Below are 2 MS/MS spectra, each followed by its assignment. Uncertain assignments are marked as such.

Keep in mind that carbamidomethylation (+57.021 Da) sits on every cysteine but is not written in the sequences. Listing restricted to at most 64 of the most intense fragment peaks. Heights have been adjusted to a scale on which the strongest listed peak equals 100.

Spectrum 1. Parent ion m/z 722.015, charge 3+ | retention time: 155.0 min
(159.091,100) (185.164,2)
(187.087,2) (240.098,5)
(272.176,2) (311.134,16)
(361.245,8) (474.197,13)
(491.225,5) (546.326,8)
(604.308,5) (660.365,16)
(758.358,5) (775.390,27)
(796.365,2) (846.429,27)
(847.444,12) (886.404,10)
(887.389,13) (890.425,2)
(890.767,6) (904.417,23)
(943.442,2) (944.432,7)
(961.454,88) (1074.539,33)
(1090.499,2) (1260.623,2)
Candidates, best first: {"QQAYINGEWLDADNGQTIK": 0.99}
Formula: C94H142N26O33 | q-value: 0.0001 | Observed mass: 2163.023 Da | Residues whose order the peaks leave open: Q1-Y4, N6-E8, G15-Q16, T17-K19
Peak annotations: [(159.09, "imm(W)"), (240.10, "b2-17"), (311.13, "b3-17"), (361.25, "y3"), (474.20, "b4-17"), (491.23, "b4"), (546.33, "y5"), (604.31, "b5"), (660.37, "y6"), (758.36, "b7-17"), (775.39, "y7"), (846.43, "y8"), (886.40, "b8-18"), (887.39, "b8-17"), (904.42, "b8"), (943.44, "y9-18"), (944.43, "y9-17"), (961.45, "y9"), (1074.54, "y10"), (1090.50, "b9"), (1260.62, "y11")]

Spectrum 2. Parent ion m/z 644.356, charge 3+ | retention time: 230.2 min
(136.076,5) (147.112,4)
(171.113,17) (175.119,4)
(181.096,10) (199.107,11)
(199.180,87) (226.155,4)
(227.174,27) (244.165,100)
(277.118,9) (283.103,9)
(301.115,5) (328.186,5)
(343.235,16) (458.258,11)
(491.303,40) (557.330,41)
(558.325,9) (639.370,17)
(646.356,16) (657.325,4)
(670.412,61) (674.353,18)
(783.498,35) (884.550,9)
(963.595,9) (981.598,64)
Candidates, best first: {"LIEGNFFEPTILVDVPK": 0.50, "IIEGNFFEPTILVDVPK": 0.50}
Observed mass: 1930.046 Da
Peak annotations, assuming the first: [(147.11, "y1"), (171.11, "int. PT-28"), (181.10, "int. PT-18"), (199.11, "int. PT"), (199.18, "a2"), (226.16, "y2-18"), (227.17, "b2"), (244.17, "y2"), (277.12, "int. FE"), (283.10, "int. EGN-18"), (301.12, "int. EGN"), (328.19, "int. LVD"), (343.24, "y3"), (458.26, "y4"), (491.30, "y9^2"), (557.33, "y5"), (639.37, "int. PTILVD"), (646.36, "a6"), (657.33, "b6-17"), (670.41, "y6"), (674.35, "b6"), (783.50, "y7"), (884.55, "y8"), (963.60, "y9-18"), (981.60, "y9")]

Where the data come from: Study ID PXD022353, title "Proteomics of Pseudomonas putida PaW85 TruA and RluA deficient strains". Organism of origin: Pseudomonas putida KT2440. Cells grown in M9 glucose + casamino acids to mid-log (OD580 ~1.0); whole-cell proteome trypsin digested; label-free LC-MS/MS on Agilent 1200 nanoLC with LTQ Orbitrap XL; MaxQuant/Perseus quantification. The enzyme used for digestion was trypsin. Tandem mass spectra were obtained on LTQ Orbitrap XL.